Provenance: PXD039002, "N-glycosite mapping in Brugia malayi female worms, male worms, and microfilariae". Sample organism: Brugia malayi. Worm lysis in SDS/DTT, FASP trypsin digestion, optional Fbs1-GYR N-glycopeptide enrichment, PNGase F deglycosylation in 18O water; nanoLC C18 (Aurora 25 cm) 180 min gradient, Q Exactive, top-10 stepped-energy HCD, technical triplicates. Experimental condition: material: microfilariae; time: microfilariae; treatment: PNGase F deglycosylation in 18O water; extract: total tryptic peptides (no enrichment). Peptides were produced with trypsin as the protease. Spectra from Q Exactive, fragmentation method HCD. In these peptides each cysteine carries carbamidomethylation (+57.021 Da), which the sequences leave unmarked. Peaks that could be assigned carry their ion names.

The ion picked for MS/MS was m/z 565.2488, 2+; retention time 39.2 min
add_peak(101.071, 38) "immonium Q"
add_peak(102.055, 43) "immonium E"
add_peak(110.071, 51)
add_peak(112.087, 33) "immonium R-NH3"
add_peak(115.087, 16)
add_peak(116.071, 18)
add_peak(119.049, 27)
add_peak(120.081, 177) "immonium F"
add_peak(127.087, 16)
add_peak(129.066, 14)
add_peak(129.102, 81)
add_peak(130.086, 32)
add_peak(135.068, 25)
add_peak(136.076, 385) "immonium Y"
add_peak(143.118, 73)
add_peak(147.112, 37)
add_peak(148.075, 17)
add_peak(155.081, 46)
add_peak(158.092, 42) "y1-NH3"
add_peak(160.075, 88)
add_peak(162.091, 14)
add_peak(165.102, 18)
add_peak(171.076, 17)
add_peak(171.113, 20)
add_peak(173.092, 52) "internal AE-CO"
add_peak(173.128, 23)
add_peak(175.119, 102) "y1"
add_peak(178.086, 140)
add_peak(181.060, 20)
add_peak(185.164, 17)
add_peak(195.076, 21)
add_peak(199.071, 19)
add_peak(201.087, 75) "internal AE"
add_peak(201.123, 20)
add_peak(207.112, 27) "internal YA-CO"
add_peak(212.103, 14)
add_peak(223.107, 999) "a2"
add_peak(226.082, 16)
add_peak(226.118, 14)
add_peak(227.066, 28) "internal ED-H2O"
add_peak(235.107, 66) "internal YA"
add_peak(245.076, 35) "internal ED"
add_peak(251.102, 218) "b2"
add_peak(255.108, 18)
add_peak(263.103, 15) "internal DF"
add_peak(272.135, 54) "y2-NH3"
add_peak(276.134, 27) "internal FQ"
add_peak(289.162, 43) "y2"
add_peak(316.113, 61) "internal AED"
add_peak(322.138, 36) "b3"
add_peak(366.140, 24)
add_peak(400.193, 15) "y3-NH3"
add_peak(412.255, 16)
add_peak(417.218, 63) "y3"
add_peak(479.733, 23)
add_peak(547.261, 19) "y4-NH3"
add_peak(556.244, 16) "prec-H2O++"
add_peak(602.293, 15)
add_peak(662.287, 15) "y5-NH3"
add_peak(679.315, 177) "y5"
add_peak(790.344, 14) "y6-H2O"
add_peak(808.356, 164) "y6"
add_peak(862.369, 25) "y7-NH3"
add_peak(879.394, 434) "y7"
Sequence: SYAEDFQNR
P(correct): 99%
Modifications: none
Molecular formula: C48H68N14O18
Theoretical neutral mass: 1128.4836 Da
Mass error: -0.5 ppm
Intensity explained: 78%
Bonds covered: 6 of 8
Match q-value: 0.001
Protein match: L-2-hydroxyglutarate dehydrogenase, mitochondrial (Bm6576, A0A4E9FV65)
Neutral mass: 1128.483 Da
Residues the ladder does not order: S1-Y2, D5-F6